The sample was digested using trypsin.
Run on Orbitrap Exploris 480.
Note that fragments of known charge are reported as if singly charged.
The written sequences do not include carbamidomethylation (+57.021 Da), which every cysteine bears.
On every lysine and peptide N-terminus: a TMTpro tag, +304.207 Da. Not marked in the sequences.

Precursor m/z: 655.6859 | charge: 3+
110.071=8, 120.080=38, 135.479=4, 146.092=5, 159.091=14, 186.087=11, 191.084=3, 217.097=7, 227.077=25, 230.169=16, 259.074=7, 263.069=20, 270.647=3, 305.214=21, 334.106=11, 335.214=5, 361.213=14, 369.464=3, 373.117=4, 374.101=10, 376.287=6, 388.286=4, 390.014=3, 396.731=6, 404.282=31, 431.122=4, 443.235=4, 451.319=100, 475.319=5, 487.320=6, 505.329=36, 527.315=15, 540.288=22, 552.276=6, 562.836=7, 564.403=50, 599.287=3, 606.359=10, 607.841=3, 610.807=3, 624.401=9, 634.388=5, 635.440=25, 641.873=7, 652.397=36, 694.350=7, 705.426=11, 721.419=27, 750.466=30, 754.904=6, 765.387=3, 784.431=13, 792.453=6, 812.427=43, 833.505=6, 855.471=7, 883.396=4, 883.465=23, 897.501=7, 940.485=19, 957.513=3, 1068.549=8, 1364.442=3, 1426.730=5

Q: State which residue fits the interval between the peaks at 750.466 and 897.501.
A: Subtraction gives 147.035, which matches the residue mass of methionine (M) with oxidation (147.035).

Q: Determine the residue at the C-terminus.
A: K (lysine).

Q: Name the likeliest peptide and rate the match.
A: VTFCAGQM(ox)DALK - 0.99

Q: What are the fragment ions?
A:
* 451.32 = y1 +K
* 564.40 = y2 +L
* 635.44 = y3 +A
* 750.47 = y4 +D
* 897.50 = y5 +M(ox)
* 404.28 = b1 +V
* 505.33 = b2 +T
* 652.40 = b3 +F
* 812.43 = b4 +C
* 883.47 = b5 +A
* 940.49 = b6 +G
* 1068.55 = b7 +Q
* 833.51 = y5-64
* 487.32 = b2-18
* 634.39 = b3-18
* 376.29 = a1
* 624.40 = a3
* 784.43 = a4
* 855.47 = a5
* 186.09 = internal GQ
* 263.07 = internal M(ox)D
* 334.11 = internal M(ox)DA
* 120.08 = immonium F
* 305.21 = cleaved tag

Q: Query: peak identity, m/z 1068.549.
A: m/z 1068.549 is due to b7, that is, the first 7 residues (VTFCAGQ), charge 1+.

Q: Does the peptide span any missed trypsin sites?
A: Zero.

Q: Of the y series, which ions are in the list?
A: y1, y2, y3, y4 and y5.

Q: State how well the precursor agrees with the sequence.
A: m/z (calc) = 655.6858; error = +0.1 ppm.